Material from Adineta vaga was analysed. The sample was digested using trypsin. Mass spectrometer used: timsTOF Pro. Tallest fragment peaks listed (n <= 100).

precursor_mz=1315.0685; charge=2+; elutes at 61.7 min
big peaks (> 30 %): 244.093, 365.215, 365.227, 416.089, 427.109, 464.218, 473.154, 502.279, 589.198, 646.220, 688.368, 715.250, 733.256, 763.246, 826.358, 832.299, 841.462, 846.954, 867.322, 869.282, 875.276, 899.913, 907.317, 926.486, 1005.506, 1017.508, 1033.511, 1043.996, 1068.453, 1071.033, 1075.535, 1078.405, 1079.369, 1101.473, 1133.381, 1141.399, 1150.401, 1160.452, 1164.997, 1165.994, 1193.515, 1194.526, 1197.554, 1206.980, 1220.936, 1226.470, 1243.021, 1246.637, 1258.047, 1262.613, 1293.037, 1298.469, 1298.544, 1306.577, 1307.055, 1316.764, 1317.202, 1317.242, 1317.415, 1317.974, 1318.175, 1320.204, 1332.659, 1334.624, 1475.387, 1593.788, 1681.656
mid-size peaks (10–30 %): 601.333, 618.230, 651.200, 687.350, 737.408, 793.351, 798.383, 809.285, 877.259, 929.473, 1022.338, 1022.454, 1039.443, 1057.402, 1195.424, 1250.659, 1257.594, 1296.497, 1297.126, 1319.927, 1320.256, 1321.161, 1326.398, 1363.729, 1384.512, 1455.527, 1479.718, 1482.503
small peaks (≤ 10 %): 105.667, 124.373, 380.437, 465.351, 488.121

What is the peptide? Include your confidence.
DQGQC(cam)GSC(cam)WAFSATGSLEGQHFAK
Probability correct: 99%

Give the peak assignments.
244.093 is b2; 365.215 is y3; 502.279 is y4; 589.198 is b5; 618.230 is a6; 646.220 is b6; 687.350 is y6; 715.250 is b7-18; 733.256 is b7; 798.383 is y7-18; 875.276 is b8-18; 929.473 is y8; 1079.369 is b9; 1133.381 is b10-17; 1150.401 is b10; 1164.997 is y21^2+; 1193.515 is y22^2+; 1332.659 is y13; 1384.512 is b12; 1455.527 is b13; 1479.718 is y14

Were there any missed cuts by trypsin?
Missed sites: 0.

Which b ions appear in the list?
b2, b5, b6, b7, b9, b10, b12 and b13.

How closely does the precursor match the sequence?
Error +3.9 ppm vs. calculated m/z 1315.0634.